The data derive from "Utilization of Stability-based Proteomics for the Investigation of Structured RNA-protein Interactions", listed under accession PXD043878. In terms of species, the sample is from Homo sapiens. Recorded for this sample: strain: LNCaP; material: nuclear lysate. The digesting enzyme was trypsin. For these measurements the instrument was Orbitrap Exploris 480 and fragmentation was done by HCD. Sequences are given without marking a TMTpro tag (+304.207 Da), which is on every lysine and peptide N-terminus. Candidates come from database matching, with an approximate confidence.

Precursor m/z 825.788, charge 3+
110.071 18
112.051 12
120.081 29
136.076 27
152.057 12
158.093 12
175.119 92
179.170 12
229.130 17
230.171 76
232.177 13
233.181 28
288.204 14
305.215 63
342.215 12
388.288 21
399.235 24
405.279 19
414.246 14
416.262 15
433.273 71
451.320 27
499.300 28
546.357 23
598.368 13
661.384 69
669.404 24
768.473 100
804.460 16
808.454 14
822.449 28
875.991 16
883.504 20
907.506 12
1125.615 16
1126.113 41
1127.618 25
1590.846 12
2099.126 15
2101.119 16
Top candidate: QLDFNSSKDVAVM(ox)QLR
Certainty: almost certain
Modifications: oxidation on M13 | Formula: C95[13C]14H181N25[15N]4O33S | Bond coverage: 9 of 15 | Protein: Coatomer subunit alpha (COPA, P53621) | Residues: 343-358 | Taxon: Homo sapiens | Order not shown by the fragments: N5-D9, V10-A11, V12-M13
Identified fragments:
| m/z | ion |
|---|---|
| 175.119 | y1 +R |
| 288.204 | y2 +L |
| 416.262 | y3 +Q |
| 433.273 | b1 +Q |
| 546.357 | b2 +L |
| 661.384 | b3 +D |
| 808.454 | b4 +F |
| 822.449 | b9++ |
| 907.506 | b11++ +VA |
| 158.093 | y1-NH3 |
| 399.235 | y3-NH3 |
| 499.300 | y4-CH4SO |
| 598.368 | y5-CH4SO |
| 669.404 | y6-CH4SO |
| 768.473 | y7-CH4SO |
| 883.504 | y8-CH4SO |
| 405.279 | a1 |
| 804.460 | precursor-CH4SO+++ |
| 120.081 | imm F |
| 305.215 | cleaved tag |